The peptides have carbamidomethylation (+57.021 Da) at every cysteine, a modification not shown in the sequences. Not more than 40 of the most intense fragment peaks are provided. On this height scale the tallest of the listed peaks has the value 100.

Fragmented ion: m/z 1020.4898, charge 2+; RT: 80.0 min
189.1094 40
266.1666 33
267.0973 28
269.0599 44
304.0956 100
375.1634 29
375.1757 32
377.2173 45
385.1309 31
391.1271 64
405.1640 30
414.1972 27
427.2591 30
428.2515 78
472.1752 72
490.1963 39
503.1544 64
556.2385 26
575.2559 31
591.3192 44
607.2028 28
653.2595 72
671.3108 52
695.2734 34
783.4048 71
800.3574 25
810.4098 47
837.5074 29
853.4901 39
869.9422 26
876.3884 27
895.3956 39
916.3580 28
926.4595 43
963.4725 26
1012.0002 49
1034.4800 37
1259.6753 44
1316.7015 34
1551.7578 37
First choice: GMDVSFSGILSYIEDAAHK (highly likely, 90%)
Modified residues: none | Elemental formula: C90H138N22O30S | Matched intensity: 24% | Bonds covered: 6 of 18 | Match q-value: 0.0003 | Precursor neutral mass: 2038.965 Da | Stretches of unproven order: G1-M2, V4-S5, F6-S7, I9-Y12, I13-K19
Peaks accounted for:
189.1094 40 ?
266.1666 33 ?
267.0973 28 ?
269.0599 44 ?
304.0956 100 b3
375.1634 29 ?
375.1757 32 ?
377.2173 45 ?
385.1309 31 ?
391.1271 64 ?
405.1640 30 ?
414.1972 27 ?
427.2591 30 ?
428.2515 78 ?
472.1752 72 ?
490.1963 39 b5
503.1544 64 ?
556.2385 26 ?
575.2559 31 ?
591.3192 44 ?
607.2028 28 ?
653.2595 72 ?
671.3108 52 ?
695.2734 34 ?
783.4048 71 y7
800.3574 25 ?
810.4098 47 y15-18(2+)
837.5074 29 ?
853.4901 39 ?
869.9422 26 ?
876.3884 27 b9-18
895.3956 39 ?
916.3580 28 ?
926.4595 43 y17(2+)
963.4725 26 ?
1012.0002 49 ?
1034.4800 37 ?
1259.6753 44 y11
1316.7015 34 y12
1551.7578 37 ?

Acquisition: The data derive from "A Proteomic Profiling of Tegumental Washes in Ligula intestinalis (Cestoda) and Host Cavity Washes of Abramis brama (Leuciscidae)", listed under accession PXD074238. Experimental condition: extract: PBS wash with protease inhibitors. Proteins were cut into peptides with trypsin. The measurements were made on timsTOF Pro.